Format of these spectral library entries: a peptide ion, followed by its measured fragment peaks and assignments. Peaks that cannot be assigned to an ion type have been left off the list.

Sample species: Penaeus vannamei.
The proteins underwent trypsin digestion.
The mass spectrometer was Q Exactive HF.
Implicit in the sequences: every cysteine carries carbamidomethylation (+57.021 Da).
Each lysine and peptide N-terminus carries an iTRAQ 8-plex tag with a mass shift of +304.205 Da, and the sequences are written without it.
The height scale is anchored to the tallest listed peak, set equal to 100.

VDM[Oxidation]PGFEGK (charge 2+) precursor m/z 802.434
[
376.285 14 (a1)
404.277 62 (b1)
451.318 25 (y1)
508.339 31 (y2)
519.302 100 (b2)
602.341 23 (b3-64)
637.381 12 (y3)
666.341 23 (b3)
770.434 60 (p-64^2)
784.442 10 (y4)
938.529 34 (y6)
1021.561 23 (y7-64)
1136.587 11 (y8-64)
]
Posterior probability: 0.99

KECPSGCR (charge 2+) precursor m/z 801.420
[
112.087 18 (immonium R-17)
175.119 79 (y1)
305.211 30 (tag ion)
559.230 19 (y5-17)
576.256 69 (y5)
714.362 11 (b7^2)
736.288 100 (y6)
737.507 48 (b1)
792.414 30 (p-18^2)
792.910 76 (p-17^2)
847.313 20 (y7-18)
865.328 80 (y7)
866.552 32 (b2)
]
Posterior probability: 0.90